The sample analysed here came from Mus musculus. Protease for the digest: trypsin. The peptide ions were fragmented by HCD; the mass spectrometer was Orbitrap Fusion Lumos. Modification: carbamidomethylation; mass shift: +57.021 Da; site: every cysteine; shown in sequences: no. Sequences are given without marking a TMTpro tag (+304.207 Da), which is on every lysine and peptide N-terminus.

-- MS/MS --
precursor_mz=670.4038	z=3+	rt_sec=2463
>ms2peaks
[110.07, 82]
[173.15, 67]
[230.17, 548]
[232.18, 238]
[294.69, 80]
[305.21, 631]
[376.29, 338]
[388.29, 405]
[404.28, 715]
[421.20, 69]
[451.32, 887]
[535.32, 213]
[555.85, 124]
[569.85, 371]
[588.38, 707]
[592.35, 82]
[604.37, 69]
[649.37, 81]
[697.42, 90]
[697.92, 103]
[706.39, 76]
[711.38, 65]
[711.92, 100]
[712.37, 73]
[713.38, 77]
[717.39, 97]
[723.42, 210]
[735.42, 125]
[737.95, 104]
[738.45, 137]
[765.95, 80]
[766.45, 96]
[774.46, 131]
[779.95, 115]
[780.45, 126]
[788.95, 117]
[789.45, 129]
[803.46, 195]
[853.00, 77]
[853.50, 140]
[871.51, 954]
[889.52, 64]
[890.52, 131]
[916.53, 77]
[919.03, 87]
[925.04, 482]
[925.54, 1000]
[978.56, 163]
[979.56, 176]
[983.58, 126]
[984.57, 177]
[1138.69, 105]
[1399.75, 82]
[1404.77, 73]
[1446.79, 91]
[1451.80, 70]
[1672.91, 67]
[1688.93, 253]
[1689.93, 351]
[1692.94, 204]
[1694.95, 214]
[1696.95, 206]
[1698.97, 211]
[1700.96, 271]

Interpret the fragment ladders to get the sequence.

The precursor has m/z 670.4038 and charge 3+, which gives a neutral mass of 2008.190 Da.

y series, reading in from the C-terminus, initial value water plus a proton (19.018):
y1 451.32: +432.30 = K(+304.21)
y2 588.38: +137.06 = H
y3 774.46: +186.08 = W
y4 871.51: +97.05 = P
Taking the last y ion from MH+ leaves 1137.69 = a stretch that the mass alone does not identify

b-ion series, N-terminus onward, starting at 1.007 (a proton):
b1 404.28: +403.27 = V with the terminal +304.21
b2 535.32: +131.04 = M
b3 592.35: +57.03 = G
b4 649.37: +57.02 = G
b5 706.39: +57.02 = G
b6 1138.69: +432.30 = K(+304.21)

The peptide comes out as VMGGGKPWHK, calculated mass 2008.186 Da.

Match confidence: very high
Peak assignments:
immonium H	110.07
y2++	294.69
cleaved tag	305.21
a1	376.29
b1	404.28
internal-PWH	421.20
y1	451.32
b2	535.32
b6++	569.85
y2	588.38
b3	592.35
internal-GGGK	604.37
b4	649.37
b5	706.39
y8++	737.95
y8++ isotope	738.45
y3	774.46
b9++	779.95
b9++ isotope	780.45
y9++	803.46
y4-H2O	853.50
y4	871.51
b6	1138.69